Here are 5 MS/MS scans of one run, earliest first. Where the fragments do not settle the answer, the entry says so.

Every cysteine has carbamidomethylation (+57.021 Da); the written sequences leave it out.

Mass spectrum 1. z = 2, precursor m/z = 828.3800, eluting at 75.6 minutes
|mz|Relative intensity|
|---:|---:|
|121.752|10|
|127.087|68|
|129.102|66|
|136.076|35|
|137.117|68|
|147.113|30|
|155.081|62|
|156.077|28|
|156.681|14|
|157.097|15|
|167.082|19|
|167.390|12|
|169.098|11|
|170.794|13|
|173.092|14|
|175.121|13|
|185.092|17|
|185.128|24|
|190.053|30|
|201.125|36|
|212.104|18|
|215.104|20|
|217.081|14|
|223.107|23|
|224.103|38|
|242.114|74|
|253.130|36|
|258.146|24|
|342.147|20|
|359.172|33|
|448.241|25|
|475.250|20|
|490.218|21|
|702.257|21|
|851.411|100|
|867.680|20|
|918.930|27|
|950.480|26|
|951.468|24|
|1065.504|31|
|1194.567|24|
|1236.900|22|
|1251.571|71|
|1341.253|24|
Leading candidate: GPSYGEDVSNTTTAQ(deam)K
Reliability: strong, 85%
Lower-ranked matches: anything else - very weak, 15%
Modifications: deamidation on Q15
Cleavages seen: 8 of 15
Source protein: Protein PML (PML, P29590)
Peaks accounted for:
a2: 127.087
y1-H2O: 129.102
immonium Y: 136.076
y1: 147.113
b2: 155.081
int PS-CO: 157.097
int PS-H2O: 167.082
int TA: 173.092
int PS: 185.092
int DV: 215.104
b3-H2O: 224.103
b3: 242.114
y2-H2O: 258.146
y4: 448.241
y8: 851.411
y9: 950.480
y10: 1065.504
y12: 1251.571

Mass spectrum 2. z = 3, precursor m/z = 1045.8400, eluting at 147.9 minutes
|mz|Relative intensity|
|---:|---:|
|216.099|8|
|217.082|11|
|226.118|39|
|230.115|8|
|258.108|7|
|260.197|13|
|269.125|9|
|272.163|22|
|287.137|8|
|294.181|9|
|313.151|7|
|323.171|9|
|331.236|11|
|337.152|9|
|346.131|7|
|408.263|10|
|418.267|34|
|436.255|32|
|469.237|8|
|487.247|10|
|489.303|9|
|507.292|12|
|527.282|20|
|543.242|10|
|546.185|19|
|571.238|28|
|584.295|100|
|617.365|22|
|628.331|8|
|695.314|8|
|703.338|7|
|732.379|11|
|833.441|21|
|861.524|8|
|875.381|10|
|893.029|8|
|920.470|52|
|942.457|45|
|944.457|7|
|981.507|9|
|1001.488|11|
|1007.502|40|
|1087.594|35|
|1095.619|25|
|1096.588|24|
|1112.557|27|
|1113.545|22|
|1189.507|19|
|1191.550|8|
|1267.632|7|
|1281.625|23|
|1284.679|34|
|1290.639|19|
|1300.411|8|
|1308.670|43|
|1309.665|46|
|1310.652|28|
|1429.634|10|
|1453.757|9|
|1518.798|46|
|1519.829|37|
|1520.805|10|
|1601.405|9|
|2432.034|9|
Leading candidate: TVASQPISTQTLVEGENDEQSSTDQASAIK via the M+1 peak
Reliability: strong, 90%
Modifications: none
Cleavages seen: 12 of 29
Source protein: E3 ubiquitin-protein ligase UBR4 (UBR4, Q5T4S7)
Peaks accounted for:
int ASA: 230.115
y2: 260.197
int ASQ-H2O: 269.125
b3: 272.163
int ASQ: 287.137
int SQP: 313.151
y3: 331.236
y4: 418.267
b5-H2O: 469.237
b5: 487.247
y5: 489.303
int PISTQ: 527.282
b6: 584.295
y6: 617.365
int PISTQT: 628.331
y7: 732.379
y8: 833.441
y9: 920.470
y10: 1007.502

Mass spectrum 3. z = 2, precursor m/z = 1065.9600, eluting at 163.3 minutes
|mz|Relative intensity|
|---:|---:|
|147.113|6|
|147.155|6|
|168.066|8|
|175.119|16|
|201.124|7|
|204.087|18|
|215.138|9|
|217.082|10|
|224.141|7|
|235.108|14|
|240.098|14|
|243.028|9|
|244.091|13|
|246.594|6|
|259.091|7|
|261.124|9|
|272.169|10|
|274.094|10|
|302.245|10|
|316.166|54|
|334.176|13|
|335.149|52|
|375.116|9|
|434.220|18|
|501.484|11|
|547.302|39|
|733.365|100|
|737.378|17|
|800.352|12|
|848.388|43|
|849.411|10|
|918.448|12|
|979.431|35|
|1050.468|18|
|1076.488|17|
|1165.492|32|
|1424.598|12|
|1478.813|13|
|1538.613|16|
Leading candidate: VSFASTDEQDAMDGELVCR via the M+1 peak
Reliability: moderate, 80%
Lower-ranked matches: VSFASTDEQ(deam)DAMDGELVCR - very weak, 10%
Source protein: Exportin-7 (XPO7, Q9UIA9)
Peaks accounted for, taking the likeliest candidate:
y1: 175.119
int TD: 217.082
int SF: 235.108
int QD: 244.091
b3-H2O: 316.166
b3: 334.176
y2: 335.149
y3: 434.220
y4: 547.302
y6: 733.365
y7: 848.388
y8: 979.431
y9: 1050.468
y10: 1165.492

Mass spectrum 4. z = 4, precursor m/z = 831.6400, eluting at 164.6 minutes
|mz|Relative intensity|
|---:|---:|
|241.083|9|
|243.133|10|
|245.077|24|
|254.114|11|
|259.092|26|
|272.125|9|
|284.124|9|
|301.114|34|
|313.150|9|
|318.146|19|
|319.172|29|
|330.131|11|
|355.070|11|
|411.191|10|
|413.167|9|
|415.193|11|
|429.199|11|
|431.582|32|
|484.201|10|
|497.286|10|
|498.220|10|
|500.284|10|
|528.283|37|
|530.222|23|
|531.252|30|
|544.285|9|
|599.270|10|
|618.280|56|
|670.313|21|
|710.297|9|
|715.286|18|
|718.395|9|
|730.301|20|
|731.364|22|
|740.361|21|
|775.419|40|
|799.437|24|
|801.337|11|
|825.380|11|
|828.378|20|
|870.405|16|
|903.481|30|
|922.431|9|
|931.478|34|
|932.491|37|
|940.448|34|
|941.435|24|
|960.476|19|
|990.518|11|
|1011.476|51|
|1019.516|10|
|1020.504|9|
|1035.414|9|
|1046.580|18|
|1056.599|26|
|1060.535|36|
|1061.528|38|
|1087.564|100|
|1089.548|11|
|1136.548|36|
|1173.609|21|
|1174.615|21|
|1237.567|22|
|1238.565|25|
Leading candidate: PLPGYPDAEAPEPSSAGAQ(deam)AAEEPSGAGSEELIK
Reliability: weak, 55%
Lower-ranked matches: PLPGYPDAEAPEPSSAGAQAAEEPSGAGSEELIK via the M+1 peak - very weak, 30%
Source protein: Caveolae-associated protein 1 (CAVIN1, Q6NZI2)
Peaks accounted for, taking the likeliest candidate:
int AEA-H2O: 254.114
int AEA: 272.125
int PDA: 284.124
int PSGA: 313.150
int PGY: 318.146
int AEE: 330.131
int PEPS: 411.191
int PDAE: 413.167
int PDAEA: 484.201
int PEPSS: 498.220
a5: 500.284
b5: 528.283
int PGYPD: 530.222
y11 2+: 544.285
y6: 718.395
b7: 740.361
y7: 775.419
y9: 903.481
b9-H2O: 922.431
b9: 940.448
y10: 990.518
b10: 1011.476
y11: 1087.564
b12: 1237.567
b12 13C: 1238.565

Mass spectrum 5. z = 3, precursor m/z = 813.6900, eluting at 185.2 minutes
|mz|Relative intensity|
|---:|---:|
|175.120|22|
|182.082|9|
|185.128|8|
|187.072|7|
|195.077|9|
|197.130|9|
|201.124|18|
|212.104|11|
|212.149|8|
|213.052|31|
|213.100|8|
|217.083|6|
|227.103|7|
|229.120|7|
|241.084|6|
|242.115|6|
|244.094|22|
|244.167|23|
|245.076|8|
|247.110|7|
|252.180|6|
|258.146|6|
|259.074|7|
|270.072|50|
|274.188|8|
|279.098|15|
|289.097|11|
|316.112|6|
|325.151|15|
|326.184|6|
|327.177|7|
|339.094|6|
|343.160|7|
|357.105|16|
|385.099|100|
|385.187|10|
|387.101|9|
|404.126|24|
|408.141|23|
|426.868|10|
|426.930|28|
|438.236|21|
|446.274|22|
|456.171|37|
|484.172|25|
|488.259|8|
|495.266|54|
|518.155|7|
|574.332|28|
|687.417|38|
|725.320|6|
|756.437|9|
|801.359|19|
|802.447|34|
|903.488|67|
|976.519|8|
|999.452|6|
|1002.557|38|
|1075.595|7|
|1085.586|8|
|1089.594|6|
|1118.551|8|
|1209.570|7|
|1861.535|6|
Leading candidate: DN(deam)GDVCQDCIQMVTDIQTAVR
Reliability: strong, 85%
Lower-ranked matches: anything else - very weak, 15%
Modifications: deamidation on N2
Cleavages seen: 8 of 20
Source protein: Prosaposin (PSAP, P07602)
Peaks accounted for:
y1: 175.120
int VT: 201.124
b2-H2O: 213.052
int TD: 217.083
int DI: 229.120
int QD: 244.094
b3-H2O: 270.072
y2: 274.188
int CQ: 289.097
b4-H2O: 385.099
int CQD: 404.126
y4: 446.274
b5-H2O: 484.172
y5: 574.332
y6: 687.417
y7: 802.447
y8: 903.488
y9: 1002.557

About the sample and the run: The material is from Homo sapiens. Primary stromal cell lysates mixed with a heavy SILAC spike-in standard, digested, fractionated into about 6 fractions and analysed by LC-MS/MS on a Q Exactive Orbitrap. Sample conditions: material: eutopic endometrial stromal cells; method: SILAC spike-in standard, Q Exactive LC-MS/MS. For digestion, trypsin was used. Peptide fragmentation: HCD.